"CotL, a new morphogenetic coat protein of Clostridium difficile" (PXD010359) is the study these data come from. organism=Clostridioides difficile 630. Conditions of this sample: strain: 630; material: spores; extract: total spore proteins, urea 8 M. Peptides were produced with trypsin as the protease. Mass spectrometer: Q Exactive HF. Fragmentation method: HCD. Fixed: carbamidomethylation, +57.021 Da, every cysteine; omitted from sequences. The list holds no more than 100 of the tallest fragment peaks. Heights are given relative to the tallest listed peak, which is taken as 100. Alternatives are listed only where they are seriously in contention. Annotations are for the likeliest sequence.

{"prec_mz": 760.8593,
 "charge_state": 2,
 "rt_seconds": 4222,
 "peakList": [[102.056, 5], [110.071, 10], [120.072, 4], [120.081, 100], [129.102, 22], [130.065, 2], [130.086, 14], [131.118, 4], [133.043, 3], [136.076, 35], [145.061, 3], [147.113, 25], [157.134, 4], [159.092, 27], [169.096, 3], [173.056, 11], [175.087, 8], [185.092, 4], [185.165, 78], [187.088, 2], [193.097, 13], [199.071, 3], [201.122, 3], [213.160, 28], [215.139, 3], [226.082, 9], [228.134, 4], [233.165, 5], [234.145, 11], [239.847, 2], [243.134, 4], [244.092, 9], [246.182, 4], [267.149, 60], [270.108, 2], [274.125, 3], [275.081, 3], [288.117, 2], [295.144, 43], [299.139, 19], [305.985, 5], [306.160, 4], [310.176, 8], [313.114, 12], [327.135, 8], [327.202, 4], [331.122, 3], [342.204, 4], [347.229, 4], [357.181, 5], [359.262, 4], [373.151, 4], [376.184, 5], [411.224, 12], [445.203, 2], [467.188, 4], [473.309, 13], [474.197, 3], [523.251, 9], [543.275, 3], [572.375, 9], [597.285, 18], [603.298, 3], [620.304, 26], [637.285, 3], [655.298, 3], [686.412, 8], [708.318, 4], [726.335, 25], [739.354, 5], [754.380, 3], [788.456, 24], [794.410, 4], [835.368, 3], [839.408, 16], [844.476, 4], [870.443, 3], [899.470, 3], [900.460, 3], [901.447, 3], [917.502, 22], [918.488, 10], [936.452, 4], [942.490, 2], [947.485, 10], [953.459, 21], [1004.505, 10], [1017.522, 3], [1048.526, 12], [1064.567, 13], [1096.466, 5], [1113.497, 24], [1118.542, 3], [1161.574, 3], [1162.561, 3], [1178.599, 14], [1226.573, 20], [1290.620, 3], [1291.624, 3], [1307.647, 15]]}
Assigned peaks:
  147.113 y1 +K
  310.176 y2 +Y
  411.224 y3 +T
  597.285 y5 +GE
  726.335 y6 +E
  839.408 y7 +I
  953.459 y8 +N
  1113.497 y9 +C
  1226.573 y10 +I
  295.144 b2 +FF
  129.102 y1-H2O
  130.086 y1-NH3
  708.318 y6-H2O
  1096.466 y9-NH3
  267.149 a2
  270.108 int. GET-H2O
  288.117 int. GET
  102.056 imm. E
  120.081 imm. F
  133.043 imm. C(cam)
  136.076 imm. Y
Candidate peptides: {"FFICNIEGETYK": "99%"}
PTMs: only the fixed ones
Formula: C70H101N15O21S
Theoretical neutral mass: 1519.7017 Da
Precursor mass error: +1.5 ppm
Bonds covered: 9 of 11
Protein match: DUF4132 domain-containing protein (CD630_03400, Q18D80)
Position in protein: 1403-1414
Organism: Clostridioides difficile
Residues the ladder does not order: G8-E9